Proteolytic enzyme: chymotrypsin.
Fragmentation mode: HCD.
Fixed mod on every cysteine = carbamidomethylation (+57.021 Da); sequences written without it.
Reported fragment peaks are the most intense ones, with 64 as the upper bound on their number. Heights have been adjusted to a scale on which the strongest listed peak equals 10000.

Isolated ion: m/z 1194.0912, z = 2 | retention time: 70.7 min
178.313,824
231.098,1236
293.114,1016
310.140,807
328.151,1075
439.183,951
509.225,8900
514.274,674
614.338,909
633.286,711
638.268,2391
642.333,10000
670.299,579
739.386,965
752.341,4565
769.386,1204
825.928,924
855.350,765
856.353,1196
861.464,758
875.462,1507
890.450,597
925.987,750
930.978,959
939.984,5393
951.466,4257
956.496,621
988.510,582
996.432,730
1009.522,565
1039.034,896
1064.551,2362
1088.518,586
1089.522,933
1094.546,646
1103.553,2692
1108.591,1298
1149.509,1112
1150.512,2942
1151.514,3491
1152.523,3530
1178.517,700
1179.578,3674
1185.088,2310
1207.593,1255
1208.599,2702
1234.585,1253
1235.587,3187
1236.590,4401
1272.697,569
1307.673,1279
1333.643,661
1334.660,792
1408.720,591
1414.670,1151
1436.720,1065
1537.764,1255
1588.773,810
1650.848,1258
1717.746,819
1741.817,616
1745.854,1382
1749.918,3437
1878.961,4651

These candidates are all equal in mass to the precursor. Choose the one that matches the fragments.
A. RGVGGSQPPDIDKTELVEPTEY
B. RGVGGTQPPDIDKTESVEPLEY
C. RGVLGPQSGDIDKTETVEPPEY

A (RGVGGSQPPDIDKTELVEPTEY). Number of matched b and y ions: 24 for A, 2 for B and 2 for C.

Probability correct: 99%
Peak assignments:
* 509.225 = y_4+
* 638.268 = y_5+
* 1208.599 = y_10+
* 1436.720 = y_12+
* 1745.854 = y_15+
* 514.274 = b_6+
* 642.333 = b_7+
* 739.386 = b_8+
* 951.466 = b_10+
* 1064.551 = b_11+
* 1179.578 = b_12+
* 1307.673 = b_13+
* 1408.720 = b_14+
* 1537.764 = b_15+
* 769.386 = b_15++
* 1650.848 = b_16+
* 825.928 = b_16++
* 1749.918 = b_17+
* 875.462 = b_17++
* 1878.961 = b_18+
* 939.984 = b_18++
* 988.510 = b_19++
* 1039.034 = b_20++
* 1103.553 = b_21++
* 293.114 = y_2-H2O+
* 930.978 = b_18-H2O++
* 1094.546 = b_21-H2O++
* 614.338 = a_7+
* 1185.088 = prec-H2O++
* 231.098 = int TE
* 310.140 = int PPD
* 328.151 = int EPT